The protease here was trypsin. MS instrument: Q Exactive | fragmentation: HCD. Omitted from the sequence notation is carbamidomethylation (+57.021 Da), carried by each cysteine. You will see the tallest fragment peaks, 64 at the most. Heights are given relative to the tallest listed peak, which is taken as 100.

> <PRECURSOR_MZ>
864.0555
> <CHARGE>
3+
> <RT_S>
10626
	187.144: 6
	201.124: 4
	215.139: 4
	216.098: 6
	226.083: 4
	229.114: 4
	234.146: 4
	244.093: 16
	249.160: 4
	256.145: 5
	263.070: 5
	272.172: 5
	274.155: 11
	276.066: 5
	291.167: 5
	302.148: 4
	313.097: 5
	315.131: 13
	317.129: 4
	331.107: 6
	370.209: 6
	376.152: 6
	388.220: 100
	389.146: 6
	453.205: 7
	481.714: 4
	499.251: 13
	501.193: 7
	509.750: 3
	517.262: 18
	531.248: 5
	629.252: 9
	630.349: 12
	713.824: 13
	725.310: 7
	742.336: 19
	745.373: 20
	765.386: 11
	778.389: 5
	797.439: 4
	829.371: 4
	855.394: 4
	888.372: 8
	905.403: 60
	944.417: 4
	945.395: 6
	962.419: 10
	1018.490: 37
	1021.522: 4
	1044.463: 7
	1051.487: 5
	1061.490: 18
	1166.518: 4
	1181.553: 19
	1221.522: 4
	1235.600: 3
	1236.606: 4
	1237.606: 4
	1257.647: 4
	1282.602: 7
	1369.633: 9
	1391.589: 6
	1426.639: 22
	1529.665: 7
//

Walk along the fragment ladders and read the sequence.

The precursor has m/z 864.0555 and charge 3+, which gives a neutral mass of 2589.145 Da.

y series, C-terminal end first, starting from the mass of water plus a proton (19.018):
y2 234.146: +215.128 = a gap (could be K + S, in either order)
y3 291.167: +57.021 = G
y4 388.220: +97.053 = P
y5 517.262: +129.042 = E
y6 630.349: +113.087 = L/I
y7 745.373: +115.024 = D
y9 1018.490: +273.117 = a gap (could be C(+57.02) + L/I, or S + W, in either order)
y10 1181.553: +163.063 = Y
y11 1282.602: +101.049 = T
y12 1369.633: +87.031 = S
y13 1529.665: +160.032 = C(+57.02)
Between the last y ion and the whole peptide (MH+): 1060.49 = an unassigned stretch

b fragments, read from the N-terminus, starting with one proton (1.007):
b2 244.093: +243.086 = a gap (could be D + Q, or E + N, or G + W, in either order)
b3 315.131: +71.038 = A
b? 501.193: +186.062 = a gap (could be W, or A + D, or E + G, in either order)
b? 629.252: +128.059 = Q
b? 742.336: +113.084 = L/I
b? 905.403: +163.067 = Y
b? 962.419: +57.016 = G
b? 1061.490: +99.071 = V
b? 1221.522: +160.032 = C(+57.02)

Putting the steps together: [gap 243.086]A[gap 186.062]QLYGVCSTY[gap 273.117]DLEPG[gap 215.128]. This is not a full sequence. I and L are not distinguished.

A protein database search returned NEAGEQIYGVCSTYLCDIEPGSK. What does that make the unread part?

NE accounts for the 243.086 gap (calc. 243.086).
GE accounts for the 186.062 gap (calc. 186.064).
LC(cam) accounts for the 273.117 gap (calc. 273.115).
SK accounts for the 215.128 gap (calc. 215.127).
Calculated mass 2589.136 Da; observed 2589.145 Da.

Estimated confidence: 99%
Annotated peaks: a2+ at 216.098 | b2-H2O+ at 226.083 | y2+ at 234.146 | b2+ at 244.093 | int. CD at 276.066 | y3+ at 291.167 | b3+ at 315.131 | int. GVC at 317.129 | y4-H2O+ at 370.209 | y4+ at 388.220 | int. LCD at 389.146 | y8++ at 453.205 | y5-H2O+ at 499.251 | b5+ at 501.193 | y9++ at 509.750 | y5+ at 517.262 | b6+ at 629.252 | y6+ at 630.349 | b7-NH3+ at 725.310 | b7+ at 742.336 | y7+ at 745.373 | b8-NH3+ at 888.372 | b8+ at 905.403 | b9-H2O+ at 944.417 | b9-NH3+ at 945.395 | b9+ at 962.419 | y9+ at 1018.490 | b10-NH3+ at 1044.463 | b10+ at 1061.490 | y10+ at 1181.553 | b11+ at 1221.522 | y11+ at 1282.602 | y12+ at 1369.633 | b13-H2O+ at 1391.589 | y13+ at 1529.665